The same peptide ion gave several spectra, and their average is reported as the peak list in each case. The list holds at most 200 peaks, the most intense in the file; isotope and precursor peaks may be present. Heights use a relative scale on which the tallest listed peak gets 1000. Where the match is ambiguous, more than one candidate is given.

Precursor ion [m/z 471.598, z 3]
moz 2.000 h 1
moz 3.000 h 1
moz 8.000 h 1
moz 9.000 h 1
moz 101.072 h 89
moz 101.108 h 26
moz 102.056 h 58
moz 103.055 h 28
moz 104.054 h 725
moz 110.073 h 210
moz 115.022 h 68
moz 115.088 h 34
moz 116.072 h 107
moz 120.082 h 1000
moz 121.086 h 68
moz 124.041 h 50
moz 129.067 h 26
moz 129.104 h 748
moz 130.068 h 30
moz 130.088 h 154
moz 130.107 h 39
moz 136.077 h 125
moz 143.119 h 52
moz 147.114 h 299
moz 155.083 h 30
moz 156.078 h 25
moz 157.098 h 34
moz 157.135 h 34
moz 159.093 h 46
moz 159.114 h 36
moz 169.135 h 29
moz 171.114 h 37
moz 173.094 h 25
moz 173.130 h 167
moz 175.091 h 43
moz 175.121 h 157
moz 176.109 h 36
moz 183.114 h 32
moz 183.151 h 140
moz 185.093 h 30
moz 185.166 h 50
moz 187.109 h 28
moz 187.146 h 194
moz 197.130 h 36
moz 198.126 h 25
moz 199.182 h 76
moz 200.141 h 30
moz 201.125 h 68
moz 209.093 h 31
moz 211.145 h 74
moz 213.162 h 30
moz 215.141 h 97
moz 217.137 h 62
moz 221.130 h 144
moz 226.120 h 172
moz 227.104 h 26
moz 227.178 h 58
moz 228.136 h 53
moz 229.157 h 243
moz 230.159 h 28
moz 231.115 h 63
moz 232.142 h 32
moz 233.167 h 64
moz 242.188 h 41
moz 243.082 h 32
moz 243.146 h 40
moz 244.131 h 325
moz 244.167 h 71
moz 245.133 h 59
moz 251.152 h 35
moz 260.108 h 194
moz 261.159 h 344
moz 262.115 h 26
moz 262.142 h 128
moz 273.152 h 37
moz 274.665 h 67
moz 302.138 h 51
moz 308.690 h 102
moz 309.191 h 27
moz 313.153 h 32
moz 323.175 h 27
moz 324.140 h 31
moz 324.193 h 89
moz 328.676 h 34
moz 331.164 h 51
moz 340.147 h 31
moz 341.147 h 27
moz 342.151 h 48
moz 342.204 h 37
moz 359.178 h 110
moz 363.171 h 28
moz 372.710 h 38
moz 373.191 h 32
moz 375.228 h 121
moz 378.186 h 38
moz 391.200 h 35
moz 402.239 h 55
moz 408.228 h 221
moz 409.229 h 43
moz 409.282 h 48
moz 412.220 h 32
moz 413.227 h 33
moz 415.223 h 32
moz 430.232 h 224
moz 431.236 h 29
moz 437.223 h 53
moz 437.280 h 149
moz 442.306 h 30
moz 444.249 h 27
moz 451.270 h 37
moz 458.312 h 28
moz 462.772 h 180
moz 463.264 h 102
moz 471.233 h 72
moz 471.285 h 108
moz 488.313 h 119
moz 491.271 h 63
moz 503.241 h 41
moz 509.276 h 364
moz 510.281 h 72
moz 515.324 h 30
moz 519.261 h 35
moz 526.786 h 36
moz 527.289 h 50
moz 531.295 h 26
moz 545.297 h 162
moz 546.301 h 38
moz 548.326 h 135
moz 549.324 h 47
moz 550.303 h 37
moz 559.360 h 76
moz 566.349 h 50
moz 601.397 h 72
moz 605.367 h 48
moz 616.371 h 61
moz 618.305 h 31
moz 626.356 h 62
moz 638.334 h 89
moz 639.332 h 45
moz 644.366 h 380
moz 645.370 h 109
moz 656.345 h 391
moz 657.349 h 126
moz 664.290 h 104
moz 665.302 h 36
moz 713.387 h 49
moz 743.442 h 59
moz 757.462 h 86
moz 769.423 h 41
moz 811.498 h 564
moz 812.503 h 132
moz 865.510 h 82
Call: TLKSDVLFTFNK
Estimated confidence: 0.99
Calculated monoisotopic mass: 1411.7711 Da
Bond coverage: 8 of 11
Order taken from the database: T1-L2, K3-D5
Identified fragments:
147.114,y1
261.159,y2
408.228,y3
509.276,y4
656.345,y5
328.676,y5++
769.423,y6
215.141,b2
545.297,b5
273.152,b5++
644.366,b6
129.104,y1-H2O
130.088,y1-NH3
243.146,y2-H2O
244.131,y2-NH3
391.200,y3-NH3
491.271,y4-H2O
638.334,y5-H2O
197.130,b2-H2O
527.289,b5-H2O
626.356,b6-H2O
444.249,b8-NH3++
187.146,a2
616.371,a6
302.138,SDV internal
313.153,KSD-H2O internal
331.164,KSD internal
363.171,TFN internal
415.223,SDVL internal
430.232,KSDV internal
101.108,immonium K
120.082,immonium F
121.086,immonium F M+1
130.107,y1-H2O M+1
245.133,y2-NH3 M+1
409.229,y3 M+1
431.236,KSDV internal M+1
510.281,y4 M+1
546.301,b5 M+1
639.332,y5-H2O M+1
645.370,b6 M+1
657.349,y5 M+1

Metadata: The sample was obtained from Escherichia coli. The fragmentation method was HCD.